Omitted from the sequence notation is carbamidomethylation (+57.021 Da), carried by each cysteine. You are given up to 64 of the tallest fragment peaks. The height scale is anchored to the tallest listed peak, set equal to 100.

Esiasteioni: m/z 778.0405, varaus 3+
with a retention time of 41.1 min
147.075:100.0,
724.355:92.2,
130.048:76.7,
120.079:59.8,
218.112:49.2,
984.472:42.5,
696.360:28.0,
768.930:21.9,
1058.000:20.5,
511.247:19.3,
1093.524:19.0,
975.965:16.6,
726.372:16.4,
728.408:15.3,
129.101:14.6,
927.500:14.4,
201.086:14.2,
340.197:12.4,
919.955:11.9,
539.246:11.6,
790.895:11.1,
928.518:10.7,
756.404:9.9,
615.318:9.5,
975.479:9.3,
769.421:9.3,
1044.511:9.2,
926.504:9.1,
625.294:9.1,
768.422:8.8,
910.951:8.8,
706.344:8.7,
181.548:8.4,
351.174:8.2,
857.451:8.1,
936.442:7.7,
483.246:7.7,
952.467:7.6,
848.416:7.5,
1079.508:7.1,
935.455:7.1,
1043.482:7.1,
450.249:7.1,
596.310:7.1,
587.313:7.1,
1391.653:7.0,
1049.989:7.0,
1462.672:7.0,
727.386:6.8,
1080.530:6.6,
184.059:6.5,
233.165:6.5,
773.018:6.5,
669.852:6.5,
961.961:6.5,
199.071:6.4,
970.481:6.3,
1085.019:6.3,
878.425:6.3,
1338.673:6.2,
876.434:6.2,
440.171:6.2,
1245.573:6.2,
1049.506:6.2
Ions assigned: immonium F 120.079; y1-NH3 130.048; y1 147.075; y2-NH3 201.086; y2 218.112; internal PGGK 340.197; internal HGGV 351.174; a5 483.246; b5 511.247; b13++ 596.310; b7 625.294; b14++ 669.852; a8 696.360; b8-H2O 706.344; b8 724.355; b15++ 726.372; b16++ 790.895; b18++ 876.434; b10 878.425; b19-H2O++ 910.951; b19++ 919.955; b11 935.455; b20-H2O++ 975.479; b20-NH3++ 975.965; b20++ 984.472; b21-NH3++ 1049.506; b21++ 1058.000; b22-NH3++ 1085.019; b22++ 1093.524; b14 1338.673
Proposed sequence: GKGMHGGVPGGKQFIENGSEFAQ (prob. 99%)
Modifications: none; Error: -3.0 ppm; Intensity explained: 70%; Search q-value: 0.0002

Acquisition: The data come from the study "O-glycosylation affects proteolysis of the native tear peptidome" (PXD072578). Taxonomy: Homo sapiens. Sample conditions: material: tear fluid; extract: endogenous peptides (10 kDa filtrate). Undigested sample; no protease applied. For these measurements the instrument was Orbitrap Eclipse and fragmentation was done by HCD.